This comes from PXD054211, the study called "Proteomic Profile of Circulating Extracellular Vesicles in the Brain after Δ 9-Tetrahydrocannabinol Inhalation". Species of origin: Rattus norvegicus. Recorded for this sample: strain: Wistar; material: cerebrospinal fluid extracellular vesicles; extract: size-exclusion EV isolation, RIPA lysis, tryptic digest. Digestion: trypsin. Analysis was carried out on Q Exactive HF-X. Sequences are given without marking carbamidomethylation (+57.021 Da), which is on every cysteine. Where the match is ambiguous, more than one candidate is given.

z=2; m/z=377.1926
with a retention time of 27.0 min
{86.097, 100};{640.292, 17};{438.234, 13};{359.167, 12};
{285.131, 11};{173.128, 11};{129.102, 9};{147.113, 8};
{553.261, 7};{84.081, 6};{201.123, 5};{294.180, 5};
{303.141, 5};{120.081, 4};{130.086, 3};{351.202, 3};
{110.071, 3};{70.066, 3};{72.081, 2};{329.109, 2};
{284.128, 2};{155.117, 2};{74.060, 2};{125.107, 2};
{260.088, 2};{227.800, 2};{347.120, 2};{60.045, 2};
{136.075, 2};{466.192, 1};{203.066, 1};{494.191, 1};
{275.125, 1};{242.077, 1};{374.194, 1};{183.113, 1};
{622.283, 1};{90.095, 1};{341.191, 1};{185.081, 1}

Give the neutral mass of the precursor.
(m/z − 1.00728) × 2 = 752.371 Da.

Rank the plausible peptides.
LSDSGFK, 99%

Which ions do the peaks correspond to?
- 60.045: imm. S
- 84.081: imm. K-NH3
- 86.097: imm. L/I
- 120.081: imm. F
- 129.102: y1-H2O
- 130.086: y1-NH3
- 147.113: y1
- 173.128: a2
- 183.113: b2-H2O
- 201.123: b2
- 203.066: internal SD
- 242.077: internal DSG-H2O
- 260.088: internal DSG
- 294.180: y2
- 347.120: internal SDSG
- 351.202: y3
- 438.234: y4
- 553.261: y5
- 622.283: y6-H2O
- 640.292: y6

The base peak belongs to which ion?
m/z 86.097 is assigned as imm. L/I, that is, the immonium ion of leucine or isoleucine.

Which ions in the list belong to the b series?
b2.

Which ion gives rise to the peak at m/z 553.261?
At m/z 553.261: y5, corresponding to the last 5 residues (DSGFK), charge 1+.

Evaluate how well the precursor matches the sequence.
The deviation from the calculated m/z of 377.1925 is +0.2 ppm.